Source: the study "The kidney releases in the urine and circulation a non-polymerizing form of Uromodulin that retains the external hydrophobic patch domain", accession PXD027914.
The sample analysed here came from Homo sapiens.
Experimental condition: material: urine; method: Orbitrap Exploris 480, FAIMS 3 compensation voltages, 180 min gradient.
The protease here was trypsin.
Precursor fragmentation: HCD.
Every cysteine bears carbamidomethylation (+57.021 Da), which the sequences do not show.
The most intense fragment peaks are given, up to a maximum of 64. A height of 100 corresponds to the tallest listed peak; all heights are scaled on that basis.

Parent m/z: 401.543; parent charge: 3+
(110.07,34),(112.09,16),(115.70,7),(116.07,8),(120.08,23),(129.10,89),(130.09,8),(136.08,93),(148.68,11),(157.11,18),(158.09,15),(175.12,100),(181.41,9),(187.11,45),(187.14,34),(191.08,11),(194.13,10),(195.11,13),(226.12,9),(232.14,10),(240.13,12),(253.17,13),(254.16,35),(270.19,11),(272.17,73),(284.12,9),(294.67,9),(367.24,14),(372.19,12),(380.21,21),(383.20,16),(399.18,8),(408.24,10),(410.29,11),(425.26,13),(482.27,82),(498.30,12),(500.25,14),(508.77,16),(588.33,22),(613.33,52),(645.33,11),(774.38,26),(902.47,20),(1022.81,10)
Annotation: imm. R-NH3 at 112.09 | imm. Y at 136.08 | b(3)-H2O++ at 175.12 | y(2)+ at 187.11 | b(2)+ at 254.16 | y(3)-NH3+ at 284.12 | b(3)+ at 367.24 | b(4)+ at 482.27 | b(8)-NH3++ at 500.25 | b(5)+ at 645.33 | b(6)+ at 774.38 | b(7)+ at 902.47
Top candidate: RPLDYEKNPA [99%]
Mods: none
Monoisotopic mass: 1201.6091 Da
Matched intensity: 42%
Backbone bonds with an ion: 7 of 9
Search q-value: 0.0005
From protein: Protocadherin-12 (PCDH12, Q9NPG4)
Cleavage: one end was not made by the enzyme
Stretches of unproven order: R1-P2, P9-A10